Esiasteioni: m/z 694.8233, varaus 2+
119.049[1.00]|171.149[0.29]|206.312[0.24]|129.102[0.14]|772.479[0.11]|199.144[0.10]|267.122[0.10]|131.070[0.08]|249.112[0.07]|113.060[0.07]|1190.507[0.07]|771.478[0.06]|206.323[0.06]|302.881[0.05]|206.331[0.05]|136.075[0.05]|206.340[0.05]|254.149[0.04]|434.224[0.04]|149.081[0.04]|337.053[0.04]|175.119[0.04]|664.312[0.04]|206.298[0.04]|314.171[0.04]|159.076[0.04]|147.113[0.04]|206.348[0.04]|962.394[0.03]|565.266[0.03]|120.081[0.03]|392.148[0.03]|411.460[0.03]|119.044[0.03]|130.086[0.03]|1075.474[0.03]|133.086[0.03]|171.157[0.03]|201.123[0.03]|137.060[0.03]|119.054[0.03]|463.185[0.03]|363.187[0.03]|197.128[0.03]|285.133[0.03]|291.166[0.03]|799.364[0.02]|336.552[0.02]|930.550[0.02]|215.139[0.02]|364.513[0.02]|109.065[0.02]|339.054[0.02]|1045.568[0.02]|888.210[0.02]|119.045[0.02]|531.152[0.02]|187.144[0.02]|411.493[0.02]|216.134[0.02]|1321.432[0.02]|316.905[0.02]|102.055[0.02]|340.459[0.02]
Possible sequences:
  VVDLM(+31.99)AYMASKE - moderate, 75%
  another sequence or form - very weak, 25%
Fragment ions: [(102.055, "imm. E"), (136.075, "imm. Y"), (171.149, "a2"), (199.144, "b2"), (314.171, "b3"), (363.187, "y3"), (434.224, "y4"), (565.266, "y5"), (799.364, "y7"), (962.394, "y8"), (1075.474, "y9"), (1190.507, "y10")]

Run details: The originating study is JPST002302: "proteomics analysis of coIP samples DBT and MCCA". Sample: Mus musculus. Recorded for this sample: treatment: IgG control pull-down. Digestion: trypsin. The peptide ions were fragmented by HCD; the mass spectrometer was Q Exactive.